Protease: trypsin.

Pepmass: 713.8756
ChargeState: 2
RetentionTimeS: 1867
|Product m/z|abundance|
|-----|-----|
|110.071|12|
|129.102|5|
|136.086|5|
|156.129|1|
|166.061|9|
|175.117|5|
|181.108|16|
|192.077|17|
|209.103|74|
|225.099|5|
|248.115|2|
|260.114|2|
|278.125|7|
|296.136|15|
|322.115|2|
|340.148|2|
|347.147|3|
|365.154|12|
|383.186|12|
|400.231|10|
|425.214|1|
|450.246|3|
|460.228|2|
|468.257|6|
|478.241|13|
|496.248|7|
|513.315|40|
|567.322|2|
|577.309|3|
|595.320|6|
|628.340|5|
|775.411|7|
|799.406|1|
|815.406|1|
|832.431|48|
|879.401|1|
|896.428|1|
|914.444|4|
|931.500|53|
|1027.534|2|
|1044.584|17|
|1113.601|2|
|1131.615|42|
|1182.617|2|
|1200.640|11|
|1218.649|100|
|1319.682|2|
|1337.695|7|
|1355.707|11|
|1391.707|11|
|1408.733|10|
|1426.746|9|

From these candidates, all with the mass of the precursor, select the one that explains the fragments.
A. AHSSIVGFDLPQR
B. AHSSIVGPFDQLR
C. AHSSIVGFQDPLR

A

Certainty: confident, 99%
Peak assignments: 175.117 = y1, 400.231 = y3, 513.315 = y4, 628.340 = y5, 775.411 = y6, 832.431 = y7, 931.500 = y8, 1044.584 = y9, 1131.615 = y10, 1218.649 = y11, 1355.707 = y12, 209.103 = b2, 296.136 = b3, 496.248 = b5, 595.320 = b6, 799.406 = b8, 914.444 = b9, 815.406 = y7-NH3, 1113.601 = y10-H2O, 1200.640 = y11-H2O, 1337.695 = y12-H2O, 278.125 = b3-H2O, 365.154 = b4-H2O, 478.241 = b5-H2O, 577.309 = b6-H2O, 896.428 = b9-H2O, 181.108 = a2, 468.257 = a5, 567.322 = a6, 1426.746 = prec, 225.099 = int. HS, 425.214 = int. HSSI, 110.071 = imm. H